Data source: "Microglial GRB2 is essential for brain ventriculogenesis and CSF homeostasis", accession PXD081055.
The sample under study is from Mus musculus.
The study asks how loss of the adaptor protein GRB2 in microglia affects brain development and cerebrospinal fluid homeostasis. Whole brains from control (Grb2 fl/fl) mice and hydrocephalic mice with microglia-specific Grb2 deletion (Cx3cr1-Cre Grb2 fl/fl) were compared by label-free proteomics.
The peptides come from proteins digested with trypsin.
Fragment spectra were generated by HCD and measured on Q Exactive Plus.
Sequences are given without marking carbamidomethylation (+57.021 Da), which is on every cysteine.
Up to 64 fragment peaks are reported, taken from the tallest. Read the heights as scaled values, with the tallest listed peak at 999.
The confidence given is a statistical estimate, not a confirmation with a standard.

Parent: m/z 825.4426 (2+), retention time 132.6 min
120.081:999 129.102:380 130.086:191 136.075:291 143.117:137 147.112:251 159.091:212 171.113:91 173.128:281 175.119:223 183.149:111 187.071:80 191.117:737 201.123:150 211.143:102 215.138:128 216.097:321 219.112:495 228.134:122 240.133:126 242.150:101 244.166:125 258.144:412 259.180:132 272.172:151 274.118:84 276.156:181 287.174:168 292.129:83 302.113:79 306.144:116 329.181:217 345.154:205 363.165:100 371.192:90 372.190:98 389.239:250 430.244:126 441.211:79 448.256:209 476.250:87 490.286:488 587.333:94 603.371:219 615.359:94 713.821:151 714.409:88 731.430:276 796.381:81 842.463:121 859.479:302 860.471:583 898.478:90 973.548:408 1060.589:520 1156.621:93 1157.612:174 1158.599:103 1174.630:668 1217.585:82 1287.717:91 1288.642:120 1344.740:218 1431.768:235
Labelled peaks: [(147.112, "y1"), (276.156, "y2"), (389.239, "y3"), (490.286, "y4"), (603.371, "y5"), (731.430, "y6"), (860.471, "y7"), (973.548, "y8"), (1060.589, "y9"), (1174.630, "y10"), (1287.717, "y11"), (1344.740, "y12"), (1431.768, "y13"), (219.112, "b2"), (306.144, "b3"), (363.165, "b4"), (476.250, "b5"), (129.102, "y1-H2O"), (130.086, "y1-NH3"), (258.144, "y2-H2O"), (714.409, "y6-NH3"), (842.463, "y7-H2O"), (1156.621, "y10-H2O"), (1157.612, "y10-NH3"), (345.154, "b4-H2O"), (191.117, "a2"), (448.256, "a5"), (143.117, "internal GL-CO"), (171.113, "internal GL"), (173.128, "internal SL-CO"), (201.123, "internal SL"), (215.138, "internal LT"), (228.134, "internal LN"), (242.150, "internal QL"), (274.118, "internal FSG-H2O"), (292.129, "internal FSG"), (371.192, "internal LEQ"), (372.190, "internal SGLN"), (120.081, "Imm-F")]
Rank 1: AFSGLNSLEQLTLEK - firm
Formula: C73H120N18O25 | Monoisotopic mass: 1648.8672 Da | Mass error: +2.1 ppm | Explained intensity: 74% | Bonds covered: 13 of 14 | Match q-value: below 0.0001 | Protein's organism: Mus musculus | Measured neutral mass: 1648.871 Da | Order taken from the database: A1-F2